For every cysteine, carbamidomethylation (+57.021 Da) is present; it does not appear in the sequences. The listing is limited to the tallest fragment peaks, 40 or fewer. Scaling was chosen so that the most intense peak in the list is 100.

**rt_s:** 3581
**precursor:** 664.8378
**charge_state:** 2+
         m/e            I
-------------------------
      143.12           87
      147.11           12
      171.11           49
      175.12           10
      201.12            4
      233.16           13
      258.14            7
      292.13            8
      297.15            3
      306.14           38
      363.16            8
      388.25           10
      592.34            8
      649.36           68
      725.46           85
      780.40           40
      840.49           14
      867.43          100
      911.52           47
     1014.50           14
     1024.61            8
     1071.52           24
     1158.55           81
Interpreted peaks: 143.12 (a2), 147.11 (y1), 171.11 (b2), 258.14 (b3), 292.13 (internal SGF), 297.15 (b4-H2O), 388.25 (y4), 592.34 (y6), 649.36 (y7), 780.40 (y8), 867.43 (y9), 1014.50 (y10), 1071.52 (y11), 1158.55 (y12)
Candidate: AVSGFSMGGFGALK - 99%
PTMs: none | Molecular formula: C60H93N15O17S | Monoisotopic mass: 1327.6595 Da | Error: +1.2 ppm | Explained intensity: 69% | Bonds covered: 9 of 13

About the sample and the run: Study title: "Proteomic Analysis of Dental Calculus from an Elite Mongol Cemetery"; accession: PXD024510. Dental calculus demineralised and proteins extracted by SP3 modified for calculus, trypsin digestion; nanoLC on C18 HSS T3 column, Q Exactive or Q Exactive HF, data-dependent top-12 HCD. Sample details: organism: Homo sapiens; material: dental calculus (archaeological); extract: SP3 protein extraction, trypsin digest. Enzyme: trypsin.